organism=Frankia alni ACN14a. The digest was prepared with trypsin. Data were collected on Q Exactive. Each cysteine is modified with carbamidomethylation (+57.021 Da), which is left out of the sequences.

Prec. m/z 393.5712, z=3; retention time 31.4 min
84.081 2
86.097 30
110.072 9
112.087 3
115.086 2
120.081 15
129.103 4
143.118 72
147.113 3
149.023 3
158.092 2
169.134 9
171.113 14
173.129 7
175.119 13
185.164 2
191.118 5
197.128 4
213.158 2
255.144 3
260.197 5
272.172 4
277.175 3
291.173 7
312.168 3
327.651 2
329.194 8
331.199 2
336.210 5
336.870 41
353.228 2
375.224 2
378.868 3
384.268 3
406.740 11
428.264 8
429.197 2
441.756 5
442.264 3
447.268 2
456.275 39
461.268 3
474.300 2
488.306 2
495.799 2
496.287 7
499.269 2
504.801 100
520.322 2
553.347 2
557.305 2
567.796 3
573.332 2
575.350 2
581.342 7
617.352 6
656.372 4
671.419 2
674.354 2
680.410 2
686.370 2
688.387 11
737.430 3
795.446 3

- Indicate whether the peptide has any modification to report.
  No, nothing to report.

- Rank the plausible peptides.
    GIPVRVEVGPR: very strong, 99%

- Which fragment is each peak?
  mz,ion
86.097,imm(L/I)
112.087,imm(R-NH3)
143.118,a2
158.092,y1-NH3
169.134,internal PV-CO
171.113,b2
175.119,y1
197.128,internal PV
255.144,y2-NH3
272.172,y2
312.168,y3-NH3
329.194,y3
336.870,y9^3
353.228,internal PVR
406.740,y7^2
428.264,y4
447.268,y8-H2O^2
456.275,y8^2
495.799,y9-H2O^2
496.287,y9-NH3^2
504.801,y9^2
557.305,y5
581.342,internal PVRVE
656.372,y6
680.410,internal PVRVEV
795.446,y7-NH3
Probably co-isolated: VAELDLK, 2+, precursor 394.23. Ions: y1 147.113, y2 260.197, y3 375.224, y4 488.306, y5 617.352, y6 688.387